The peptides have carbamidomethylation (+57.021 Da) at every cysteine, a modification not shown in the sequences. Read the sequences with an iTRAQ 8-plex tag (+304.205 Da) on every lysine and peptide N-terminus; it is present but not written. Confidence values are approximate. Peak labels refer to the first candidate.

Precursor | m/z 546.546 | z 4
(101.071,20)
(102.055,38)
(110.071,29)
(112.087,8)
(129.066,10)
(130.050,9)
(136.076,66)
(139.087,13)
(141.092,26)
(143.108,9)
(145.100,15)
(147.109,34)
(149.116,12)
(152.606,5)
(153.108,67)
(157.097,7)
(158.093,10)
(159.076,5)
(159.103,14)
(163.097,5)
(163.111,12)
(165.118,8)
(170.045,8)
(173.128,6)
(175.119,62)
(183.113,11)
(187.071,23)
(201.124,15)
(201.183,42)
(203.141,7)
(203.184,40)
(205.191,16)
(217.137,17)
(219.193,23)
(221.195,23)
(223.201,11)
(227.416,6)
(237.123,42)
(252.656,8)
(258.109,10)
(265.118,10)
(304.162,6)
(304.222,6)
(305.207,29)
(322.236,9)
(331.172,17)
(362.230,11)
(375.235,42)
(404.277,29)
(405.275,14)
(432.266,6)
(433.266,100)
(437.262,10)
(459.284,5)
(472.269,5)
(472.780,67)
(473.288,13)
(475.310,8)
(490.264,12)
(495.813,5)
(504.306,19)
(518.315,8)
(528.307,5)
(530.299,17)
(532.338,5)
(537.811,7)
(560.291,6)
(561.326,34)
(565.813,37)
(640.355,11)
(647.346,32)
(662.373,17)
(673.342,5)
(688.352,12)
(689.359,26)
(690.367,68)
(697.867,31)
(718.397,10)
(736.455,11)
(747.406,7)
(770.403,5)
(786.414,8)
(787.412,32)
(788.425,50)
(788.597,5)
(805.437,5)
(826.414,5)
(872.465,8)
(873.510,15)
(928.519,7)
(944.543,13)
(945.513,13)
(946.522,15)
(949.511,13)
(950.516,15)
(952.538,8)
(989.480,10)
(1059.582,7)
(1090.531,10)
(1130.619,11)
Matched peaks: 101.071 Imm-Q, 102.055 Imm-E, 110.071 Imm-H, 112.087 Imm-R-17, 136.076 Imm-Y, 158.093 y1-17, 175.119 y1, 258.109 internal-AGE, 304.162 y2, 405.275 a1, 433.266 b1, 437.262 y4^2+, 472.780 y5^2+, 504.306 b2, 530.299 y6^2+, 561.326 b3, 565.813 y7^2+, 647.346 y8^2+, 662.373 a4, 673.342 b4-17, 689.359 y9-17^2+, 690.367 b4, 697.867 y9^2+, 736.455 y3, 747.406 y10^2+, 872.465 b6-18, 873.510 y4, 944.543 y5, 1059.582 y6, 1130.619 y7
Assignment: QAGEVTYADAHKER (confidence 99%)
Modifications: only the fixed ones | Theoretical neutral mass: 2182.1592 Da | Intensity explained: 44% | Bonds covered: 13 of 13

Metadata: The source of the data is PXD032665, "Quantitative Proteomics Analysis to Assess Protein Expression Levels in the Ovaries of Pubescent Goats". In terms of species, the sample is from Capra hircus. The sample: strain: Anhui white goat; material: ovary; itraq mix: prepubertal and pubertal ovaries. The proteins underwent trypsin digestion. Instrument for these spectra: Q Exactive HF.